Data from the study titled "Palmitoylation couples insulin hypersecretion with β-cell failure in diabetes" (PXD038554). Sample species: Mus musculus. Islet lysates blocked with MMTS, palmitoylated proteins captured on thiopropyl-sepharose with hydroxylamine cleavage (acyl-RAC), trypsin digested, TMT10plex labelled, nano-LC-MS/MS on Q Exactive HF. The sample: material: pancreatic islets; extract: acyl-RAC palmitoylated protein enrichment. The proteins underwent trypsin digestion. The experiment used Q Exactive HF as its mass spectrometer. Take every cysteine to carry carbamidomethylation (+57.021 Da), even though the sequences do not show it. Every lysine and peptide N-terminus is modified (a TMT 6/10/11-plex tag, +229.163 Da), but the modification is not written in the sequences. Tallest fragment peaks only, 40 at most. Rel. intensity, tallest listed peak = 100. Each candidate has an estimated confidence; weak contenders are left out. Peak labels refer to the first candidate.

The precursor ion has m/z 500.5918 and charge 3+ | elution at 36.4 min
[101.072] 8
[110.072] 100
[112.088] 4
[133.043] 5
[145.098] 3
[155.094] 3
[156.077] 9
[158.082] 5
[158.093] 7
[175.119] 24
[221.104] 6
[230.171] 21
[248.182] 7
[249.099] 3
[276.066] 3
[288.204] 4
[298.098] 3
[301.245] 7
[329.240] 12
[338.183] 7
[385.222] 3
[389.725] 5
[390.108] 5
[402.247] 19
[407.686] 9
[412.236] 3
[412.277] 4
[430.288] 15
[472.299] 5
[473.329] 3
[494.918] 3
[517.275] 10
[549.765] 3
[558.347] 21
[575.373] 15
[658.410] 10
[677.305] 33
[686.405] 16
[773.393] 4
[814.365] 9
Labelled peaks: 175.12 y1, 288.20 y2, 402.25 y3, 517.28 y4, 677.31 y5, 814.37 y6, 407.69 y6²⁺, 329.24 b1, 430.29 b2, 558.35 b4, 686.41 b5, 412.24 b6²⁺, 549.77 b8²⁺, 158.09 y1-NH3, 385.22 y3-NH3, 412.28 b2-H2O, 301.25 a1, 473.33 a3, 658.41 a5, 494.92 prec-NH3³⁺, 276.07 internal CD, 298.10 internal HC, 390.11 internal CDN, 101.07 Q immonium, 110.07 H immonium, 112.09 R-NH3 immonium, 133.04 C(cam) immonium, 230.17 tag ion
Sequences that fit:
1. VTAGQHCDNLR | 0.99
Chemical formula: C58[13C]4H103N20[15N]O20S
Theoretical neutral mass: 1498.7514 Da
Matched intensity: 84%
Cleavages seen: 9 of 10
Protein match: Keratin, type II cuticular Hb4 (Krt84, Q99M73)
Neutral mass: 1498.754 Da
Stretches of unproven order: A3-G4